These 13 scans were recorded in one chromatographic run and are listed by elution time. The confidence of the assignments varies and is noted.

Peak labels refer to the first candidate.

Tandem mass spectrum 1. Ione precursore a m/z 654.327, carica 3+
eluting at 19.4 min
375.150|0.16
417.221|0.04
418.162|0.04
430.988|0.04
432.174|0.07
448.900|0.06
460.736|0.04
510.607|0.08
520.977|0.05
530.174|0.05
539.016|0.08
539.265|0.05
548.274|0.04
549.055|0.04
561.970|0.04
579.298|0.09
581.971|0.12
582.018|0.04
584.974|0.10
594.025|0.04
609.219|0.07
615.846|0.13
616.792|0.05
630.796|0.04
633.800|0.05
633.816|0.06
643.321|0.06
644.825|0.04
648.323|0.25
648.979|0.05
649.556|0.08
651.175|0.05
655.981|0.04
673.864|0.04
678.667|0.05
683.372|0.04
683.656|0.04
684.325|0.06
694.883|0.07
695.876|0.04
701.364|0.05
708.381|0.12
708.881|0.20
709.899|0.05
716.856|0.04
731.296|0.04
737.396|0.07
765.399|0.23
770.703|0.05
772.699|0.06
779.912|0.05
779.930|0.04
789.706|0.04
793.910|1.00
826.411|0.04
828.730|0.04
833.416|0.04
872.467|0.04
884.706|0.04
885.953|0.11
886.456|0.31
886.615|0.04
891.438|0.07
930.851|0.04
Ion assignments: 375.150 -> y4, 417.221 -> b11^2, 432.174 -> y5, 615.846 -> b15^2, 648.323 -> precursor-18^3, 708.381 -> b18^2, 708.881 -> b18^2 M+1, 731.296 -> y10, 765.399 -> b20^2, 793.910 -> b21^2, 833.416 -> b11, 885.953 -> b23^2
First choice: KGPGPGGPGGAGVAR[Methyl]GGAGGGPSGD, 30%

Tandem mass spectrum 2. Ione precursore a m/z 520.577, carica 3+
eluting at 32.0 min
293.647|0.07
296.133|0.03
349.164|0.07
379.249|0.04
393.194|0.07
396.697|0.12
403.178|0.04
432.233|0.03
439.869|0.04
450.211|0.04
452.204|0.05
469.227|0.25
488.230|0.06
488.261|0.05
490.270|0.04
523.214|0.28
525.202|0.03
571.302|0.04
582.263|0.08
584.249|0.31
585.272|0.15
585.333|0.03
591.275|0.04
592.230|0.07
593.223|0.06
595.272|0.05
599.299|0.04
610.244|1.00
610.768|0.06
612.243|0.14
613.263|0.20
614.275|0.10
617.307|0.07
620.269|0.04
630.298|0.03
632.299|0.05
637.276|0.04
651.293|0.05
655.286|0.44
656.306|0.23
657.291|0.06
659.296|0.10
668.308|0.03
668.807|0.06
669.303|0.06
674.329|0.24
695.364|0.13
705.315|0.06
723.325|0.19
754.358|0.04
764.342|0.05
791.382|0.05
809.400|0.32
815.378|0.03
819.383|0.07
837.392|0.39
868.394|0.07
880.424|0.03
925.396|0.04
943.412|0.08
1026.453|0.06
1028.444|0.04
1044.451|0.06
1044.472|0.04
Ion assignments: no assignments
First choice: no reliable match

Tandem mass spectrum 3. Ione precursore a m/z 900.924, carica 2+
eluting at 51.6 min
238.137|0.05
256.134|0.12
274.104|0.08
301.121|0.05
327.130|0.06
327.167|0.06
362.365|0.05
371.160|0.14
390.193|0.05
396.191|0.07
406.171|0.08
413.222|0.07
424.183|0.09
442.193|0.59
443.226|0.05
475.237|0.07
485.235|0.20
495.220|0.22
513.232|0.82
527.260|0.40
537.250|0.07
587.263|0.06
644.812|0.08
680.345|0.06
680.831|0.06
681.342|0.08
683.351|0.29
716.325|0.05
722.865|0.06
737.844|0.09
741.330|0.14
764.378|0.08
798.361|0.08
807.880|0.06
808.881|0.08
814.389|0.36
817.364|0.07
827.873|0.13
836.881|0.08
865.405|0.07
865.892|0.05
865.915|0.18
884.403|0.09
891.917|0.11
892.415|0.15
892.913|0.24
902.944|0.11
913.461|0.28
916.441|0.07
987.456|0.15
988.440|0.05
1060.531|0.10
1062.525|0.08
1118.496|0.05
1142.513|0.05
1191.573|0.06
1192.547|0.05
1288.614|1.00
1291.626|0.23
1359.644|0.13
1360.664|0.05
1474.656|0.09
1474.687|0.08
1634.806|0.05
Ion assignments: 256.134 -> b3, 274.104 -> internal-SAD, 327.167 -> b4, 371.160 -> internal-PSAD, 396.191 -> y3-17, 413.222 -> y3, 424.183 -> b5-18, 442.193 -> b5, 475.237 -> internal-PMFV, 485.235 -> a6, 495.220 -> b6-18, 513.232 -> b6, 527.260 -> y4, 644.812 -> y11^2, 683.351 -> y6, 737.844 -> y13^2, 741.330 -> b8, 807.880 -> y15-18^2, 814.389 -> y7, 827.873 -> b16^2, 865.405 -> y16^2, 891.917 -> precursor-18^2, 892.415 -> precursor-17^2, 892.913 -> precursor-17^2 M+1, 913.461 -> y8, 987.456 -> b10, 1060.531 -> y9, 1118.496 -> b11, 1191.573 -> y10, 1288.614 -> y11, 1359.644 -> y12, 1474.687 -> y13
First choice: APSADAPMFVMGVNHEK, 99%

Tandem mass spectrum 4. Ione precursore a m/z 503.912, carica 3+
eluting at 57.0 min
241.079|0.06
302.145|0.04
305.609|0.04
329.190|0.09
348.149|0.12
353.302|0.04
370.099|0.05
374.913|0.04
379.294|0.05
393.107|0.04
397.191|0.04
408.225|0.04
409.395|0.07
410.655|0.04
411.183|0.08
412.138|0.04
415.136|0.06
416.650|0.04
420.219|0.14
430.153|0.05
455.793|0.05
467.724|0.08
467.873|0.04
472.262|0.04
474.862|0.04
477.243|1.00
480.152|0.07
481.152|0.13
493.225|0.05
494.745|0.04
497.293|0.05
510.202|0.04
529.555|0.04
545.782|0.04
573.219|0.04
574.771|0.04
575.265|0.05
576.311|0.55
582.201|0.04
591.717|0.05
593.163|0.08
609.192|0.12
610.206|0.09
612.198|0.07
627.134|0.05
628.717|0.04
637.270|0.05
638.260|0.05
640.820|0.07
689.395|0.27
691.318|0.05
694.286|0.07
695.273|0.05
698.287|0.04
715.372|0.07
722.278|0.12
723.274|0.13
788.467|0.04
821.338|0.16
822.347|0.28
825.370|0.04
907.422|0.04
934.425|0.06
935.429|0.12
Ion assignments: 420.219 -> y4, 477.243 -> y5, 576.311 -> y6, 609.192 -> b5, 689.395 -> y7, 722.278 -> b6, 788.467 -> y8, 821.338 -> b7, 934.425 -> b8
First choice: GQIQEIVLVGGSTR, carrying an iron(III) ion in place of three protons (+52.911 Da) at an undetermined site, 40%

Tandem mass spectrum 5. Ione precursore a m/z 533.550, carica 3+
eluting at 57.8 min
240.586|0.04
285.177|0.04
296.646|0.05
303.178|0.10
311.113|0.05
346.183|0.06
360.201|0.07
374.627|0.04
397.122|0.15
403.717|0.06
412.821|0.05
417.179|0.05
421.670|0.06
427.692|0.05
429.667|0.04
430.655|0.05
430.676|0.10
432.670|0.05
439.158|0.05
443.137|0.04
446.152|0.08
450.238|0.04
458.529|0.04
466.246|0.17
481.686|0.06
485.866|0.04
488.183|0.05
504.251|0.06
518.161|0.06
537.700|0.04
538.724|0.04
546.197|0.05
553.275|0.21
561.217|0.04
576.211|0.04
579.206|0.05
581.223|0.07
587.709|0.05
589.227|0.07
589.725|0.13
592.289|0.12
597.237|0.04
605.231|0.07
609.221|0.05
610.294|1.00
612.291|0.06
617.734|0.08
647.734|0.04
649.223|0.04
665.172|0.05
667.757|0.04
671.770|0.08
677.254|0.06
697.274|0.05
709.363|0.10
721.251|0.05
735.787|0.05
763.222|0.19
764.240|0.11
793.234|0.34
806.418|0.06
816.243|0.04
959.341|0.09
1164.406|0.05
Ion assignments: 296.646 -> y5-18^2, 303.178 -> y2, 346.183 -> y6-18^2, 403.717 -> y7^2, 466.246 -> y3, 553.275 -> y4, 561.217 -> y9^2, 592.289 -> y5-18, 610.294 -> y5, 677.254 -> y11-18^2, 709.363 -> y6, 735.787 -> y12^2, 793.234 -> b7, 806.418 -> y7
First choice: GAVYSFDPVGSYQR and an iron(III) ion in place of three protons (+52.911 Da), position not fixed by the fragments, 90%

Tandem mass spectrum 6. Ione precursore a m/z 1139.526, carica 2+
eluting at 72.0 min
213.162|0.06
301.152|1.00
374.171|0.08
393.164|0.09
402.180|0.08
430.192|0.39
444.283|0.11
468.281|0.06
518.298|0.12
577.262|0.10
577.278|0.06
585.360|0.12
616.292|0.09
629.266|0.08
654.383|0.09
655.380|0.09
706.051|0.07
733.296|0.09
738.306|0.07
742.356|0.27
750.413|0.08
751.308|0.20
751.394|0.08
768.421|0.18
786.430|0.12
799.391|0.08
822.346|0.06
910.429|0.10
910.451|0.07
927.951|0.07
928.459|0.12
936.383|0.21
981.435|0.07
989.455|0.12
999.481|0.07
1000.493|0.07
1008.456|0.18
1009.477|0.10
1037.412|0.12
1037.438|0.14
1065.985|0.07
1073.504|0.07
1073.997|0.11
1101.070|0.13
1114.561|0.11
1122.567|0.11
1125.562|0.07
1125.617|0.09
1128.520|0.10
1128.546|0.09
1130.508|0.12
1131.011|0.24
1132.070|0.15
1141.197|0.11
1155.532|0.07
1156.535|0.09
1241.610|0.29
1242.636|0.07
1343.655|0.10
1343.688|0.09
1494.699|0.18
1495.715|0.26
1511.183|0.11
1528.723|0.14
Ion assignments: 301.152 -> y3, 374.171 -> internal-FEP, 430.192 -> y4, 577.262 -> y5, 629.266 -> b5, 733.296 -> y6-18, 742.356 -> b6, 751.308 -> y6, 822.346 -> y7, 910.451 -> b8-18, 928.459 -> b8, 936.383 -> y8, 989.455 -> b17^2, 999.481 -> b9, 1000.493 -> b9 M+1, 1037.438 -> y9, 1073.504 -> b19^2, 1073.997 -> b19^2 M+1, 1128.520 -> b10, 1130.508 -> precursor-18^2, 1131.011 -> precursor-17^2, 1241.610 -> b11
First choice: AYHEQLSVAEITNAC[Propionamide]FEPAN, 99%

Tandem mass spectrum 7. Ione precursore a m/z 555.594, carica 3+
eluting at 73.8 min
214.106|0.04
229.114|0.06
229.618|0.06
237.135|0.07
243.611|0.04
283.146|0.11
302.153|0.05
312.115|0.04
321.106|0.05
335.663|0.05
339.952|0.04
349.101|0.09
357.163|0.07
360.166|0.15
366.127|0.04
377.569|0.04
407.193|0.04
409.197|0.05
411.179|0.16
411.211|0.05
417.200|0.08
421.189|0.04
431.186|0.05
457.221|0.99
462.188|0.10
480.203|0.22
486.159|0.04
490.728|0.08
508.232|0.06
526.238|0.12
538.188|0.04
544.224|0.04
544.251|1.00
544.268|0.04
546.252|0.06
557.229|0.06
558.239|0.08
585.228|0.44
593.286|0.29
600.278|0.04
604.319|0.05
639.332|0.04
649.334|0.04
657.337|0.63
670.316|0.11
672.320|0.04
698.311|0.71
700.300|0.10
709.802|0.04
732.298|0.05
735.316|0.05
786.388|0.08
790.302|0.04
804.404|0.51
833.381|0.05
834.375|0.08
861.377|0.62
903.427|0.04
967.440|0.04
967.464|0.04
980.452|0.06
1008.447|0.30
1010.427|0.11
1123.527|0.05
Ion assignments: 229.114 -> y4^2, 237.135 -> b2, 302.153 -> internal-PFG, 312.115 -> internal-HC[Propionamide], 321.106 -> internal-C[Propionamide]C[Propionamide]-28, 349.101 -> internal-C[Propionamide]C[Propionamide], 360.166 -> y3, 411.179 -> b3, 431.186 -> b6^2, 457.221 -> y4, 462.188 -> internal-C[Propionamide]C[Propionamide]L, 486.159 -> internal-HC[Propionamide]C[Propionamide], 526.238 -> y5-18, 544.251 -> y5, 557.229 -> a4, 585.228 -> b4, 639.332 -> y6-18, 657.337 -> y6, 670.316 -> a5, 698.311 -> b5, 786.388 -> y7-18, 804.404 -> y7, 833.381 -> a6, 861.377 -> b6, 967.464 -> y8, 980.452 -> a7, 1008.447 -> b7
First choice: VHC[Propionamide]C[Propionamide]LYFISPFGH, 99%

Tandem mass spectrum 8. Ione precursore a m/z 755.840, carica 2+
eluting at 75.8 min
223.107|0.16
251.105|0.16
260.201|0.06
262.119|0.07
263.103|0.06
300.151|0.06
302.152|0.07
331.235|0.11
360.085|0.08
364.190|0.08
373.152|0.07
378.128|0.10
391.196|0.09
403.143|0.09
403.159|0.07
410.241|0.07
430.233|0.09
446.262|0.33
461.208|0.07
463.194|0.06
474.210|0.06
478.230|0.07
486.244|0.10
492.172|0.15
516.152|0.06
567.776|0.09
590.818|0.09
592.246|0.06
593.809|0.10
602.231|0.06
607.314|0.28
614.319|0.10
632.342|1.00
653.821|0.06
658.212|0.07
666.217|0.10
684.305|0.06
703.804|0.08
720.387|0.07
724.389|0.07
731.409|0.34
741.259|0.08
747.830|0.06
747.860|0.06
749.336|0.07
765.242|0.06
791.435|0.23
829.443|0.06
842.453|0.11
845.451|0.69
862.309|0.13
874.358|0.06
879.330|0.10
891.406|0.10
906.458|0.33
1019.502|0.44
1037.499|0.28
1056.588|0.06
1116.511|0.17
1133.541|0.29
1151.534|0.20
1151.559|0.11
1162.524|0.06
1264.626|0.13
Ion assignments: 260.201 -> y2, 262.119 -> internal-FN, 263.103 -> internal-DF, 331.235 -> y3, 373.152 -> internal-WDA, 378.128 -> b3, 403.143 -> internal-NC[Propionamide]N, 446.262 -> y4, 492.172 -> b4, 632.342 -> y5, 666.217 -> b5, 731.409 -> y6, 845.451 -> y7, 862.309 -> b7-17, 879.330 -> b7, 1019.502 -> y8, 1116.511 -> y9-17, 1133.541 -> y9
First choice: DDFNC[Propionamide]NVWDALK, 99%

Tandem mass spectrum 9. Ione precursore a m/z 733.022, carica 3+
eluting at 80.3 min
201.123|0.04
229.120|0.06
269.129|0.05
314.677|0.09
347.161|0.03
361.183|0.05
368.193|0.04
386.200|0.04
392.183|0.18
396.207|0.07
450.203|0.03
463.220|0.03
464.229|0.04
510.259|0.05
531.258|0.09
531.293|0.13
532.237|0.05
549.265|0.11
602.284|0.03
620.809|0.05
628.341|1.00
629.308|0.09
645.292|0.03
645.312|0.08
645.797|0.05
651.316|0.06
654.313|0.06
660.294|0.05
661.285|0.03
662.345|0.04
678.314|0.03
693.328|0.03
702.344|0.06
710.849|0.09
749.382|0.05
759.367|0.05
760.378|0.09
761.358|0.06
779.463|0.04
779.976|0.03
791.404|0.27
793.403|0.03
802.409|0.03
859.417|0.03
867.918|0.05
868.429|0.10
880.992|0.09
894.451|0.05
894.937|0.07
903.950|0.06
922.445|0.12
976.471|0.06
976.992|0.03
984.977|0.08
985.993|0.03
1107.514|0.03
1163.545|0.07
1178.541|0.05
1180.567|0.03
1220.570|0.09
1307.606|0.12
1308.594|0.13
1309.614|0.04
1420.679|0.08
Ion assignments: 201.123 -> a2, 229.120 -> b2, 314.677 -> y6^2, 361.183 -> y3, 392.183 -> b3, 396.207 -> y7^2, 463.220 -> b4, 531.293 -> y5, 602.284 -> y12-17^2, 628.341 -> y6, 645.292 -> y13-18^2, 645.797 -> y13-17^2, 654.313 -> y13^2, 660.294 -> b6-18, 661.285 -> b6-17, 678.314 -> b6, 702.344 -> y14-17^2, 710.849 -> y14^2, 759.367 -> b7-18, 760.378 -> y15^2, 791.404 -> y7, 859.417 -> y17-17^2, 867.918 -> y17^2, 894.451 -> y18-18^2, 894.937 -> y18-17^2, 922.445 -> y8, 976.471 -> y19-17^2, 984.977 -> y19^2, 1163.545 -> y11, 1220.570 -> y12, 1307.606 -> y13, 1420.679 -> y14
First choice: DLYANTVLSGGT[Dehydrated]TMYPGIADR, 45%; else DLYANTVLSGGTT[Dehydrated]MYPGIADR, 45%
The peaks do not settle the modification site.

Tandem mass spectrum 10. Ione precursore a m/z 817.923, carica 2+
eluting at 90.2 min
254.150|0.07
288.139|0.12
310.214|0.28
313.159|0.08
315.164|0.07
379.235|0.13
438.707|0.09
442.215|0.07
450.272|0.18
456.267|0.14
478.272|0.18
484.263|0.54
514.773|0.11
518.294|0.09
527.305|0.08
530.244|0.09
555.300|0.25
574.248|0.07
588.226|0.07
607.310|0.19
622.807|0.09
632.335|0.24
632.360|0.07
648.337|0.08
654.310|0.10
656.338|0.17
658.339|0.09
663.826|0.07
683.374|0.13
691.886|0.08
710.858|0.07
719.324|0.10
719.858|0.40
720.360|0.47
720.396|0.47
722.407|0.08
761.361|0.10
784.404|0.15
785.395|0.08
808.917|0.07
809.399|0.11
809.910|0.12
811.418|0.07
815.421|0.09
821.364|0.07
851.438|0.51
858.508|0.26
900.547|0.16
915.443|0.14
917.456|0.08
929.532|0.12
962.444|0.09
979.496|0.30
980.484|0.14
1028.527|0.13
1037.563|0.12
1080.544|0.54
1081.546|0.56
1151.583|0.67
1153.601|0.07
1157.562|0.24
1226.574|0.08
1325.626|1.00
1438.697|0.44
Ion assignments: 288.139 -> internal-IC[Propionamide], 310.214 -> b3, 456.267 -> a4, 478.272 -> y4, 484.263 -> b4, 527.305 -> a5, 555.300 -> b5, 607.310 -> y5, 654.310 -> y11-18^2, 656.338 -> b6, 710.858 -> y12-18^2, 719.858 -> y12^2, 720.360 -> y12^2 M+1, 720.396 -> y6, 784.404 -> b7, 808.917 -> precursor-18^2, 809.399 -> precursor-17^2, 851.438 -> y7, 915.443 -> b8, 979.496 -> y8, 1028.527 -> b9, 1080.544 -> y9, 1081.546 -> y9 M+1, 1151.583 -> y10, 1157.562 -> b10, 1325.626 -> y11, 1438.697 -> y12
First choice: PVIC[Propionamide]ATQMLESMIK, 99%

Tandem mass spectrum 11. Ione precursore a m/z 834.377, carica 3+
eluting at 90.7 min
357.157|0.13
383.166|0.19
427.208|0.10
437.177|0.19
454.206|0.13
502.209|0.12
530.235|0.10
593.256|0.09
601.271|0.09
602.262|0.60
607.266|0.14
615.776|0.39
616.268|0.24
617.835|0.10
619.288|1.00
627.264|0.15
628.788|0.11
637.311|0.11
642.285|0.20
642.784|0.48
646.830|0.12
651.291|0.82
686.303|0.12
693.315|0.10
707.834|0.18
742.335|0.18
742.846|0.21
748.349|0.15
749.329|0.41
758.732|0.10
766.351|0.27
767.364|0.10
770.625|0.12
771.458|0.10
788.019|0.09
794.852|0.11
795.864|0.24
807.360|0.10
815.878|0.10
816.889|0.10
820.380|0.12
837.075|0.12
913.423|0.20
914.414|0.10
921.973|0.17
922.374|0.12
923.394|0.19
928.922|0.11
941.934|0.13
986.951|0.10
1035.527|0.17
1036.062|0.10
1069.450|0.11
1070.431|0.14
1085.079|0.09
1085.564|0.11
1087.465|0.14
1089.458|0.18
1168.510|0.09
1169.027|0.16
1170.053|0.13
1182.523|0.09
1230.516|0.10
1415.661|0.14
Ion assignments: 383.166 -> internal-PNGN, 454.206 -> internal-PNGNA, 502.209 -> b9^2, 602.262 -> y6-17, 607.266 -> b11-17^2, 615.776 -> b11^2, 619.288 -> y6, 642.285 -> b12-18^2, 642.784 -> b12-17^2, 651.291 -> b12^2, 707.834 -> b13^2, 749.329 -> y7-17, 766.351 -> y7, 794.852 -> b14^2, 913.423 -> y8, 941.934 -> b16^2, 1070.431 -> y9-17, 1087.465 -> y9, 1168.510 -> b21^2, 1230.516 -> b11
First choice: QTFTGHESDINAIC[Propionamide]FFPNGNAF, 90%

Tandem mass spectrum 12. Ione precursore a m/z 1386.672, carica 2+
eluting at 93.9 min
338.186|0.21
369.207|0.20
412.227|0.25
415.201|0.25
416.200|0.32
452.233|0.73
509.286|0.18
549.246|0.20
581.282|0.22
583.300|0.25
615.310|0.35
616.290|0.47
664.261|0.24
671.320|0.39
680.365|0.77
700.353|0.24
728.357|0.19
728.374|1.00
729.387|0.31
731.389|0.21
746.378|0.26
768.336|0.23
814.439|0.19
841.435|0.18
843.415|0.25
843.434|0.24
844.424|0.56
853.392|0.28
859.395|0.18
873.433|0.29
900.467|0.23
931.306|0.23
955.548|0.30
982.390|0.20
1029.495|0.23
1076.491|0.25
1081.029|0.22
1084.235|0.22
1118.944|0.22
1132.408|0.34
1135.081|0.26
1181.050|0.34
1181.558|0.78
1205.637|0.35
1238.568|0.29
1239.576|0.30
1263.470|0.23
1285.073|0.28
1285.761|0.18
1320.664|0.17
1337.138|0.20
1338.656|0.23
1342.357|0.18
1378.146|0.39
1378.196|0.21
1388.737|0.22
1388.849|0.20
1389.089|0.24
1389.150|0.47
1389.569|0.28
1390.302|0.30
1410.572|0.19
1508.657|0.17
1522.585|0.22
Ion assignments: no assignments
First choice: no confident match

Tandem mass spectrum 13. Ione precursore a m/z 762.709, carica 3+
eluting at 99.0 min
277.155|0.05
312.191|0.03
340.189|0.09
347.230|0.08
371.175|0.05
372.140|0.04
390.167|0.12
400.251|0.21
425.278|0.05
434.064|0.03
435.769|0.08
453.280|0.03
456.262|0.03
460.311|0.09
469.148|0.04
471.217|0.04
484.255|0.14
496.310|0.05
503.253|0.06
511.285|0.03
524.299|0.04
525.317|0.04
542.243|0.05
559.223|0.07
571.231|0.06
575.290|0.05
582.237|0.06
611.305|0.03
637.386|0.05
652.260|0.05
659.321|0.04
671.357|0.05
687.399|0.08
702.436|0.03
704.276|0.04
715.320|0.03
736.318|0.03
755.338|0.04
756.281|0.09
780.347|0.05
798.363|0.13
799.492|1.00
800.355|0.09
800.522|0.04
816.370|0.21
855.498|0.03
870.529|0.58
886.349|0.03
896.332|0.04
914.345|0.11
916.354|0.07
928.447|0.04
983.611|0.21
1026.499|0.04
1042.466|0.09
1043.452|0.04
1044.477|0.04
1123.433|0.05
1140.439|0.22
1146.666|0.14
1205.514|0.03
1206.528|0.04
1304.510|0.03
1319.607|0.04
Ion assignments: 277.155 -> internal-YL, 340.189 -> internal-PEI, 347.230 -> y3, 371.175 -> b3-98, 390.167 -> internal-PEY, 400.251 -> y7^2, 435.769 -> y8^2, 460.311 -> y4, 469.148 -> b3, 484.255 -> b4-98, 503.253 -> internal-PEYL, 582.237 -> b4, 702.436 -> y6, 715.320 -> b6-98, 756.281 -> b5, 799.492 -> y7, 816.370 -> b7-98, 870.529 -> y8, 886.349 -> a7, 896.332 -> b7-18, 914.345 -> b7, 983.611 -> y9, 1042.466 -> b9-98, 1140.439 -> b9, 1146.666 -> y10, 1205.514 -> b10-98, 1206.528 -> b10-98 M+1
First choice: T[Phospho]WTLC[Propionamide]GTPEYLAPEIILSK, 65%; else TWT[Phospho]LC[Propionamide]GTPEYLAPEIILSK, 30%
The peaks do not settle the modification site.

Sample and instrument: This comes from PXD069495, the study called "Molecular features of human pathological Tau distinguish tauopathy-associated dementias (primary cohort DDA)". The material is from Homo sapiens. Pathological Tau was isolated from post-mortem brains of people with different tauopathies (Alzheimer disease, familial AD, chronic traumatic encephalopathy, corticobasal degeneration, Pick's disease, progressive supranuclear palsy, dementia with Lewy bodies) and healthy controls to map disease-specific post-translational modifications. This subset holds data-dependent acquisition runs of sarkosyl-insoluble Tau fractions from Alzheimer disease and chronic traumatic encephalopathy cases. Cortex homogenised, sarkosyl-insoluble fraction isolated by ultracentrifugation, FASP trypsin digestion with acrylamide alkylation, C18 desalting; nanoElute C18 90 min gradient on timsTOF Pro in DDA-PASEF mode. Recorded for this sample: material: cerebral cortex; clinical group: chronic traumatic encephalopathy; extract: sarkosyl-insoluble fraction. Digestion of the proteins employed trypsin. Data were collected on timsTOF Pro.